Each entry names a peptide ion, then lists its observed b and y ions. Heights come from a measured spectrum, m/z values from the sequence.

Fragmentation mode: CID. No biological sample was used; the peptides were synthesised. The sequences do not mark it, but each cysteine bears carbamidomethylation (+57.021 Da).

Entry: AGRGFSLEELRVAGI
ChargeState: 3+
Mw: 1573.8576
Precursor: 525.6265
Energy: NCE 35
peaks:
  - [189.123, 8, "y2"]
  - [260.160, 2, "y3"]
  - [345.190, 2, "b7++"]
  - [359.229, 2, "y4"]
  - [379.232, 3, "y7++"]
  - [409.711, 6, "b8++"]
  - [443.753, 3, "y8++"]
  - [474.233, 10, "b9++"]
  - [489.257, 3, "b5"]
  - [500.295, 16, "y9++"]
  - [515.330, 6, "y5"]
  - [543.811, 1, "y10++"]
  - [576.289, 1, "b6"]
  - [608.825, 14, "b11++"]
  - [617.346, 2, "y11++"]
  - [628.414, 5, "y6"]
  - [658.359, 17, "b12++"]
  - [689.373, 4, "b7"]
  - [693.878, 100, "b13++"]
  - [722.389, 29, "b14++"]
  - [723.907, 10, "y13++"]
  - [757.457, 5, "y7"]
  - [818.416, 1, "b8"]
  - [886.499, 1, "y8"]

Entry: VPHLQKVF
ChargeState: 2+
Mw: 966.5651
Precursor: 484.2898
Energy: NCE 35
peaks:
  - [166.086, 6, "y1"]
  - [197.128, 1, "b2"]
  - [265.155, 3, "y2"]
  - [317.700, 1, "y5++"]
  - [334.187, 2, "b3"]
  - [352.216, 3, "b6++"]
  - [386.229, 100, "y6++"]
  - [393.250, 7, "y3"]
  - [401.750, 19, "b7++"]
  - [434.756, 16, "y7++"]
  - [447.271, 2, "b4"]
  - [521.308, 2, "y4"]
  - [575.330, 1, "b5"]
  - [634.392, 3, "y5"]
  - [703.425, 4, "b6"]
  - [771.451, 4, "y6"]
  - [802.493, 4, "b7"]

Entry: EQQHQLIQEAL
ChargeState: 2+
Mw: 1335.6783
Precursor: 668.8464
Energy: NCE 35
peaks:
  - [258.108, 1, "b2"]
  - [332.182, 4, "y3"]
  - [460.240, 5, "y4"]
  - [476.267, 2, "y8++"]
  - [503.259, 6, "b8++"]
  - [567.781, 35, "b9++"]
  - [603.299, 100, "b10++"]
  - [604.325, 5, "y10++"]
  - [651.284, 15, "b5"]
  - [764.369, 3, "b6"]
  - [877.453, 14, "b7"]
  - [1005.511, 15, "b8"]
  - [1134.554, 4, "b9"]
  - [1205.591, 1, "b10"]

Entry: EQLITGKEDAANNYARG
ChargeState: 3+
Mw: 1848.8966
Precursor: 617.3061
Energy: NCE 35
peaks:
  - [232.140, 2, "y2"]
  - [258.108, 3, "b2"]
  - [303.178, 8, "y3"]
  - [347.667, 4, "y6++"]
  - [371.193, 3, "b3"]
  - [383.186, 4, "y7++"]
  - [418.704, 2, "y8++"]
  - [466.241, 30, "y4"]
  - [484.277, 4, "b4"]
  - [507.759, 1, "b9++"]
  - [540.739, 2, "y10++"]
  - [543.277, 3, "b10++"]
  - [578.796, 4, "b11++"]
  - [580.284, 13, "y5"]
  - [585.324, 2, "b5"]
  - [633.297, 33, "y12++"]
  - [635.817, 2, "b12++"]
  - [683.821, 100, "y13++"]
  - [692.839, 4, "b13++"]
  - [694.327, 19, "y6"]
  - [740.363, 30, "y14++"]
  - [765.364, 17, "y7"]
  - [774.370, 3, "b14++"]
  - [796.905, 28, "y15++"]
  - [809.889, 1, "b15++"]
  - [836.401, 2, "y8"]
  - [1014.510, 2, "b9"]

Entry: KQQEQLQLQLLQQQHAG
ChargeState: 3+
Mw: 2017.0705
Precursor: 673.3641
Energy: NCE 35
peaks:
  - [257.161, 2, "b2"]
  - [284.135, 16, "y3"]
  - [321.664, 2, "b5++"]
  - [334.659, 6, "y6++"]
  - [378.206, 2, "b6++"]
  - [385.219, 7, "b3"]
  - [391.201, 11, "y7++"]
  - [412.194, 16, "y4"]
  - [442.235, 10, "b7++"]
  - [447.743, 10, "y8++"]
  - [498.777, 20, "b8++"]
  - [511.773, 14, "y9++"]
  - [514.262, 12, "b4"]
  - [540.253, 33, "y5"]
  - [562.807, 19, "b9++"]
  - [568.315, 21, "y10++"]
  - [619.349, 100, "b10++"]
  - [632.344, 15, "y11++"]
  - [642.321, 40, "b5"]
  - [688.886, 5, "y12++"]
  - [739.920, 55, "b12++"]
  - [752.915, 2, "y13++"]
  - [755.405, 16, "b6"]
  - [781.395, 47, "y7"]
  - [803.949, 52, "b13++"]
  - [817.436, 5, "y14++"]
  - [867.979, 67, "b14++"]
  - [881.466, 14, "y15++"]
  - [883.463, 17, "b7"]
  - [894.479, 26, "y8"]
  - [936.508, 21, "b15++"]
  - [945.495, 16, "y16++"]
  - [972.026, 5, "b16++"]
  - [996.547, 15, "b8"]
  - [1022.538, 9, "y9"]
  - [1124.606, 8, "b9"]
  - [1135.622, 5, "y10"]
  - [1237.690, 6, "b10"]
  - [1350.774, 4, "b11"]

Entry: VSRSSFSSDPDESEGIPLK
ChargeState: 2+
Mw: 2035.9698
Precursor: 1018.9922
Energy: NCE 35
peaks:
  - [357.250, 17, "y3"]
  - [527.355, 4, "y5"]
  - [656.398, 1, "y6"]
  - [664.341, 2, "b6"]
  - [743.430, 5, "y7"]
  - [751.373, 2, "b7"]
  - [784.329, 3, "b15++"]
  - [838.405, 2, "b8"]
  - [840.871, 2, "b16++"]
  - [872.472, 13, "y8"]
  - [889.397, 3, "b17++"]
  - [945.939, 1, "b18++"]
  - [953.432, 100, "b9"]
  - [969.458, 1, "y18++"]
  - [1084.552, 68, "y10"]
  - [1165.512, 16, "b11"]
  - [1199.579, 1, "y11"]
  - [1286.611, 1, "y12"]
  - [1294.555, 6, "b12"]
  - [1373.643, 2, "y13"]
  - [1510.629, 7, "b14"]
  - [1567.651, 4, "b15"]
  - [1680.735, 34, "b16"]
  - [1694.776, 1, "y16"]
  - [1890.872, 1, "b18"]

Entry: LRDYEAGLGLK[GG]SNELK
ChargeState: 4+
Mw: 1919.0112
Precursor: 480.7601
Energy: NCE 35
peaks:
  - [135.600, 2, "b2++"]
  - [260.197, 13, "y2"]
  - [270.192, 2, "b2"]
  - [274.645, 2, "b4++"]
  - [278.156, 6, "y6+++"]
  - [295.661, 1, "y5++"]
  - [315.850, 5, "y7+++"]
  - [334.857, 8, "y8+++"]
  - [339.166, 39, "b5++"]
  - [372.552, 7, "y9+++"]
  - [374.685, 34, "b6++"]
  - [385.219, 13, "b3"]
  - [389.239, 4, "y3"]
  - [391.559, 13, "y10+++"]
  - [403.196, 12, "b7++"]
  - [415.238, 33, "y11+++"]
  - [416.730, 10, "y6++"]
  - [444.242, 11, "b11+++"]
  - [459.738, 42, "b8++"]
  - [473.272, 11, "y7++"]
  - [488.248, 2, "b9++"]
  - [501.783, 59, "y8++"]
  - [503.282, 5, "y4"]
  - [511.267, 3, "b13+++"]
  - [512.607, 3, "y13+++"]
  - [544.790, 5, "b10++"]
  - [548.283, 12, "b4"]
  - [550.949, 1, "y14+++"]
  - [554.281, 9, "b14+++"]
  - [558.325, 23, "y9++"]
  - [586.835, 68, "y10++"]
  - [590.314, 17, "y5"]
  - [591.976, 2, "b15+++"]
  - [602.983, 7, "y15+++"]
  - [622.354, 100, "y11++"]
  - [665.859, 2, "b11++"]
  - [677.325, 20, "b5"]
  - [686.875, 6, "y12++"]
  - [748.362, 8, "b6"]
  - [768.407, 2, "y13++"]
  - [805.384, 9, "b7"]
  - [830.918, 2, "b14++"]
  - [832.452, 2, "y6"]

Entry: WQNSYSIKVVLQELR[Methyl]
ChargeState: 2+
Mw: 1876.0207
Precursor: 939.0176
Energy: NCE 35
peaks:
  - [302.219, 15, "y2"]
  - [315.145, 8, "b2"]
  - [429.188, 2, "b3"]
  - [431.261, 3, "y3"]
  - [499.821, 2, "y8++"]
  - [516.220, 3, "b4"]
  - [553.785, 2, "b9++"]
  - [559.320, 14, "y4"]
  - [599.880, 2, "y10++"]
  - [603.319, 2, "b10++"]
  - [672.404, 33, "y5"]
  - [679.283, 6, "b5"]
  - [681.411, 4, "y11++"]
  - [724.927, 6, "y12++"]
  - [766.315, 8, "b6"]
  - [771.472, 73, "y6"]
  - [781.949, 47, "y13++"]
  - [788.412, 13, "b13++"]
  - [844.954, 8, "b14++"]
  - [845.978, 11, "y14++"]
  - [870.541, 86, "y7"]
  - [879.400, 11, "b7"]
  - [998.636, 100, "y8"]
  - [1007.495, 8, "b8"]
  - [1106.563, 28, "b9"]
  - [1111.720, 27, "y9"]
  - [1198.752, 76, "y10"]
  - [1205.631, 17, "b10"]
  - [1318.715, 11, "b11"]
  - [1361.815, 26, "y11"]
  - [1446.774, 6, "b12"]
  - [1448.847, 16, "y12"]
  - [1562.890, 27, "y13"]
  - [1575.817, 30, "b13"]
  - [1688.901, 6, "b14"]

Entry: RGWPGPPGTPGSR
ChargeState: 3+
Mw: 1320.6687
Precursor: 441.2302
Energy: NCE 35
peaks:
  - [208.616, 7, "y4++"]
  - [214.130, 1, "b2"]
  - [249.135, 2, "b4++"]
  - [277.645, 8, "b5++"]
  - [319.172, 2, "y3"]
  - [326.172, 47, "b6++"]
  - [336.177, 3, "y7++"]
  - [374.698, 8, "b7++"]
  - [384.704, 51, "y8++"]
  - [400.209, 7, "b3"]
  - [403.209, 5, "b8++"]
  - [413.214, 3, "y9++"]
  - [416.225, 21, "y4"]
  - [453.733, 31, "b9++"]
  - [461.741, 4, "y10++"]
  - [517.273, 3, "y5"]
  - [554.283, 100, "b5"]
  - [554.780, 32, "y11++"]
  - [574.294, 4, "y6"]
  - [651.336, 2, "b6"]
  - [671.347, 52, "y7"]
  - [768.400, 2, "y8"]
  - [906.458, 3, "b9"]